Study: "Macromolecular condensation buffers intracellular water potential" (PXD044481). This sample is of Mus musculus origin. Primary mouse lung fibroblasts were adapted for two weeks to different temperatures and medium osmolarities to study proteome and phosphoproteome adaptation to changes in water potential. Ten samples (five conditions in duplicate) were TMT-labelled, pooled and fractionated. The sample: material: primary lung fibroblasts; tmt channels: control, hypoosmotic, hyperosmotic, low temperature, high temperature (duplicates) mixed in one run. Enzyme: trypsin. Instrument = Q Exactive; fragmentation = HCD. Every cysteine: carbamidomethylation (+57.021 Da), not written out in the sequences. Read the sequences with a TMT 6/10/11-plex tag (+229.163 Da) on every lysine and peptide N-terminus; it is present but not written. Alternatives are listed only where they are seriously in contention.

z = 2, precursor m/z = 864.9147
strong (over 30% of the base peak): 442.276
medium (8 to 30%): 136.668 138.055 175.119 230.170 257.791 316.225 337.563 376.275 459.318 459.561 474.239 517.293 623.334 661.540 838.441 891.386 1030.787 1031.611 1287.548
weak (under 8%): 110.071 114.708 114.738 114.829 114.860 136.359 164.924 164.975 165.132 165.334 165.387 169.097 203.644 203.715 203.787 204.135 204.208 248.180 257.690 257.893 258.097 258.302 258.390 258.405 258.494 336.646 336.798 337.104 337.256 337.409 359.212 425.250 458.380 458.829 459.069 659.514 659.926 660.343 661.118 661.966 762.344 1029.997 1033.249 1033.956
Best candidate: EDSNSEPSPDPAVR, 90%
Molecular formula: C68[13C]4H114N19[15N]O29
Theoretical neutral mass: 1727.8165 Da
Bond coverage: 6 of 13
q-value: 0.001
Protein: Growth/differentiation factor 15 (Gdf15, Q9Z0J7)
Precursor neutral mass: 1727.815 Da
Annotated peaks:
ion	m/z
y1	175.119
tag ion	230.170
b1	359.212
y4-NH3	425.250
y4	442.276
b2	474.239
b5	762.344
y8	838.441
b6	891.386
b10	1287.548